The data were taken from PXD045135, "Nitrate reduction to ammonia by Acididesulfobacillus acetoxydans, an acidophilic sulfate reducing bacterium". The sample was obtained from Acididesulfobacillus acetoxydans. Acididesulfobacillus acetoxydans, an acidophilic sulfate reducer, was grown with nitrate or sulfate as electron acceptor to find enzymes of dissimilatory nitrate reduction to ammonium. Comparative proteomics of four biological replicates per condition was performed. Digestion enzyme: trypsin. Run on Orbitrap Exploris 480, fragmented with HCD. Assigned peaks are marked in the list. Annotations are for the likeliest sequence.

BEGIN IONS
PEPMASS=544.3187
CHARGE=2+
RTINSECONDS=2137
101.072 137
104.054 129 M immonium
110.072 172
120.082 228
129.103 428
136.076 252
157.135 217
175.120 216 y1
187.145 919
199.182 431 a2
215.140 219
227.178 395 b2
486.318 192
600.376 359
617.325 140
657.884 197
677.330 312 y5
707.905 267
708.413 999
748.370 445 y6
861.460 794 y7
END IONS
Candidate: LLLAEMLER
How sure: 99%
Modified residues: none; Monoisotopic mass: 1086.6107 Da; Error: +11.1 ppm; Explained intensity: 37%; Source protein: Magnesium chelatase/cobaltochelatase (DEACI_4052, A0A8S0WA82); Residues: 386-394; Observed mass: 1086.623 Da; Order not shown by the fragments: E5-E8